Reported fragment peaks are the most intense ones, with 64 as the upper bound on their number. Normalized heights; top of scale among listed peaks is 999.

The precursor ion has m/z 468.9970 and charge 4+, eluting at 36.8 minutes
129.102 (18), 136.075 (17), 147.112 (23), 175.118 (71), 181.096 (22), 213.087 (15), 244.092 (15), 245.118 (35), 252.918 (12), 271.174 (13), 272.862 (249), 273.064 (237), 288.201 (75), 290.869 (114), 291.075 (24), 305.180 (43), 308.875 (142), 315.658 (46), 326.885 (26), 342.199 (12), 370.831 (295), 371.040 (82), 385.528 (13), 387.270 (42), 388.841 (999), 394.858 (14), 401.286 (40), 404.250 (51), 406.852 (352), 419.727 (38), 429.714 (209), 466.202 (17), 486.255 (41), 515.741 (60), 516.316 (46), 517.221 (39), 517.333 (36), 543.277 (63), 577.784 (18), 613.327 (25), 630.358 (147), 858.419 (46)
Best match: HNQHLLDLNSANEVLR
Reliability: 0.99
Mods: none | Molecular formula: C79H129N27O26 | Calculated mass: 1871.9602 Da | Precursor error: -0.7 ppm | Matched intensity: 23% | Order taken from the database: H1-H4, L6-D7, S10-A11
Peak assignments: 175.118: y1; 271.174: y2-NH3; 288.201: y2; 315.658: b5(2+); 342.199: y6-H2O(2+); 387.270: y3; 429.714: b7(2+); 486.255: b8(2+); 516.316: y4; 517.221: b4; 543.277: b9(2+); 577.784: b10-H2O(2+); 613.327: y5-NH3; 630.358: y5; 858.419: b7

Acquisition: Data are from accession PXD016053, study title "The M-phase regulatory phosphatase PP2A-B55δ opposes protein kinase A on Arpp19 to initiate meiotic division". Taxon: Xenopus laevis. The study asks which phosphatase dephosphorylates Arpp19 at serine 109 to release Xenopus oocytes from prophase arrest in response to progesterone, and identifies PP2A-B55δ. Proteomic analysis by LC-MS/MS was used in support of this work. Proteins were cut into peptides with trypsin. Instrument of acquisition: Q Exactive Plus.